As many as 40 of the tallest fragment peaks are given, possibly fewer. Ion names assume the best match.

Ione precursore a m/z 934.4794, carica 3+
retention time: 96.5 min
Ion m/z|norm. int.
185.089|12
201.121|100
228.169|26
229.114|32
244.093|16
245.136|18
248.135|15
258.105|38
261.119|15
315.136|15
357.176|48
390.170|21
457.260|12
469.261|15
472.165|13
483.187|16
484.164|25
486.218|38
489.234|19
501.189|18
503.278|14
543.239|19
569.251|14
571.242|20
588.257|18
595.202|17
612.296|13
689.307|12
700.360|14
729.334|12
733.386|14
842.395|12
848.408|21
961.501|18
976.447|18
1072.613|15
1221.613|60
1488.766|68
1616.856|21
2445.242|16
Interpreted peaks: [(201.121, "a2"), (1488.766, "y13"), (1221.613, "y10"), (357.176, "b3"), (486.218, "b4"), (258.105, "internal QE"), (229.114, "b2"), (228.169, "y2-H2O"), (848.408, "y7"), (1616.856, "y14"), (543.239, "b5"), (489.234, "internal PYLD"), (961.501, "y8"), (244.093, "internal GAD"), (2445.242, "y22"), (261.119, "internal PY"), (733.386, "y6"), (503.278, "y4"), (842.395, "b8")]
First choice: DIQEGADILMVKPGLPYLDMVQEVK 0.99
Molecular formula: C125H205N29O39S2
Calculated monoisotopic mass: 2800.4391 Da
Precursor mass error: -8.1 ppm
Matched intensity: 64%
Bonds covered: 12 of 24
Protein match: Delta-aminolevulinic acid dehydratase (Alad, P06214)
Taxon: Rattus norvegicus
Order not fixed by the main ion series: D1-I2, A6-I8, L9-V11, P13-L15, P16-Y17, M20-V21, Q22-K25

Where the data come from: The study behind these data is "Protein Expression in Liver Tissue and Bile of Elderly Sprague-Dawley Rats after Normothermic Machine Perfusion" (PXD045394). This one is from Rattus norvegicus. The study asks how donor age affects liver graft quality during normothermic ex vivo machine perfusion. Livers from 3- and 12-month-old rats were either perfused for 6 hours at 37 °C or kept in static cold storage as reference (6 per group). Liver tissue and bile after perfusion were analysed by label-free proteomics. Conditions of this sample: strain: Sprague-Dawley; material: liver tissue. The protein sample was treated with trypsin for digestion. MS used: impact II.